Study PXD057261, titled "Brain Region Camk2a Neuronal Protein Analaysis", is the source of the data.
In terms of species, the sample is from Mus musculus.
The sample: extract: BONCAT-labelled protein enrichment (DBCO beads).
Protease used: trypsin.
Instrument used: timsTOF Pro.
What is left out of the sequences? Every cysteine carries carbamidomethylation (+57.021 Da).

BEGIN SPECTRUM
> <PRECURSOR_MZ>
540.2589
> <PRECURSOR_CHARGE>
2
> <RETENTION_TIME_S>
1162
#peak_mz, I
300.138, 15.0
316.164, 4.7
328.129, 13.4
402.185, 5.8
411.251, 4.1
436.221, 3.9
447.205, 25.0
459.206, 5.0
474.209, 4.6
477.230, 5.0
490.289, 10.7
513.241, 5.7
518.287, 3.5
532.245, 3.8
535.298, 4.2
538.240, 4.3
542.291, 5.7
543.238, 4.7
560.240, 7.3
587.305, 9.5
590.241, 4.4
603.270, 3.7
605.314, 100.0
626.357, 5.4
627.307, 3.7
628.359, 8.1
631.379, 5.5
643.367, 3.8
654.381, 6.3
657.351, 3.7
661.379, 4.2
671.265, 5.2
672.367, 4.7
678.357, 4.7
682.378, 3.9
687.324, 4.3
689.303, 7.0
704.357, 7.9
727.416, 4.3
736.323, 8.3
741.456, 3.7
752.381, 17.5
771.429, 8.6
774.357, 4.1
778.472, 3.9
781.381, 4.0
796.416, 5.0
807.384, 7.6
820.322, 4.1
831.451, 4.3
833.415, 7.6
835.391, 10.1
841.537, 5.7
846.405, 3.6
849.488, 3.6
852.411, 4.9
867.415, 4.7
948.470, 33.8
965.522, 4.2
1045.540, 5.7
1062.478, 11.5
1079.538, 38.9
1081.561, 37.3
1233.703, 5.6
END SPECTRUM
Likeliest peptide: MN[-17.0265]VFDTELK, 70% or something unlisted, 30%
Precursor neutral mass: 1078.503 Da
Peaks accounted for: 490.29 [y4], 605.31 [y5], 752.38 [y6], 948.47 [y8], 328.13 [b3], 820.32 [b7], 587.31 [y5-H2O], 300.14 [a3], 459.21 [int(DTEL)]